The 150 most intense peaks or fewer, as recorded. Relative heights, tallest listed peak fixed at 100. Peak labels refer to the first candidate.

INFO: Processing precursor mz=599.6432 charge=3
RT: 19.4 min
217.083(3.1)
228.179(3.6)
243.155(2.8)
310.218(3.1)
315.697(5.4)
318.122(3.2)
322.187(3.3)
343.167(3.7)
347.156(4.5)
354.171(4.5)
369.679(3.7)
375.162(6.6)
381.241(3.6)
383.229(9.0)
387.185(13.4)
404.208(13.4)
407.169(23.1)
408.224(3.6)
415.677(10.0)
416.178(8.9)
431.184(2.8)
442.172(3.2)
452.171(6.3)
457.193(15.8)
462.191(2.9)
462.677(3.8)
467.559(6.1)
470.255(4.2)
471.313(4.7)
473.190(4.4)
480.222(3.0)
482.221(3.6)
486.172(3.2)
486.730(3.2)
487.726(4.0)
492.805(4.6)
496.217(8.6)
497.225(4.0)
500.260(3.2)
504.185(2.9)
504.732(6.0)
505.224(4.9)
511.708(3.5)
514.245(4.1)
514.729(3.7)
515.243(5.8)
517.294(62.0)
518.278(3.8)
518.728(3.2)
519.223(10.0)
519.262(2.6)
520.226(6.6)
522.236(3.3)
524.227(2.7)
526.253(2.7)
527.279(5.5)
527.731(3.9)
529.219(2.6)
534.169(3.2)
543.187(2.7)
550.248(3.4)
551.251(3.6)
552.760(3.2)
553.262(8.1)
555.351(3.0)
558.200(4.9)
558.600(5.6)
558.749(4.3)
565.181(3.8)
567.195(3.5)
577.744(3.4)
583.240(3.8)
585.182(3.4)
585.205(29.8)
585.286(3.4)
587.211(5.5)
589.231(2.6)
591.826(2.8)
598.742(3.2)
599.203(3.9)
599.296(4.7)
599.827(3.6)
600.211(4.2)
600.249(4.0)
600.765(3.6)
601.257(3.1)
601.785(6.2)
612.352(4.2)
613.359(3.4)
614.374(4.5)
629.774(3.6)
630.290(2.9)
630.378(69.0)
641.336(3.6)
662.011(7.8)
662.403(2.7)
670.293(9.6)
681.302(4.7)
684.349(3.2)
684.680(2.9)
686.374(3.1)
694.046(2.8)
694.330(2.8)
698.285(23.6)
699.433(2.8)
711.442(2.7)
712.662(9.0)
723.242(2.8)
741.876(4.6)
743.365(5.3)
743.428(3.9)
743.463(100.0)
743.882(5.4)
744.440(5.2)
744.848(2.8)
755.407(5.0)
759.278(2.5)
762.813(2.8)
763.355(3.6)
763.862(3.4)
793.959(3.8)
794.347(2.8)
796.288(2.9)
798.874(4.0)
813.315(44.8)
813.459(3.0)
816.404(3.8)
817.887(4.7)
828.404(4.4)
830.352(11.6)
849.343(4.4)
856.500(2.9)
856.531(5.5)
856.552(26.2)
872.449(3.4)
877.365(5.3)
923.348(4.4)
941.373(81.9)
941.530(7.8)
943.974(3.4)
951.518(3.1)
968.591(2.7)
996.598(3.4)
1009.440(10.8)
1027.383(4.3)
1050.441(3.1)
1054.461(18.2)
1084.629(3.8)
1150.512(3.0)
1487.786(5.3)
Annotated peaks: 404.208 (y3), 517.294 (y4), 630.378 (y5), 315.697 (y5 2+), 743.463 (y6), 856.552 (y7), 492.805 (y8 2+), 585.205 (b5), 698.285 (b6), 813.315 (b7), 941.373 (b8), 1054.461 (b9), 527.731 (b9 2+), 387.185 (y3-NH3), 452.171 (b4-H2O), 567.195 (b5-H2O), 796.288 (b7-NH3), 462.191 (b8-H2O 2+), 462.677 (b8-NH3 2+), 518.728 (b9-H2O 2+), 519.223 (b9-NH3 2+), 1150.512 (b10-NH3), 670.293 (a6), 470.255 (internal-LDQL)
Best match: M(+15.99)NHADLDQLLILQEK (90%); alternatively MNH(+15.99)ADLDQLLILQEK (10%)
The fragments leave the site open.
Formula: C77H129N21O26S
Mass error: -3.4 ppm
Cleavages seen: 8 of 14
Protein's organism: Akkermansia muciniphila
Measured neutral mass: 1795.908 Da
Termini: one end was not made by the enzyme

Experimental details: Species of origin: Akkermansia muciniphila ATCC BAA-835. Experimental condition: strain: ATCC BAA-835; treatment: monoculture; medium: BHI base medium; material: cell pellet; time: 24 h. The sample was digested using trypsin. The instrument was timsTOF Pro.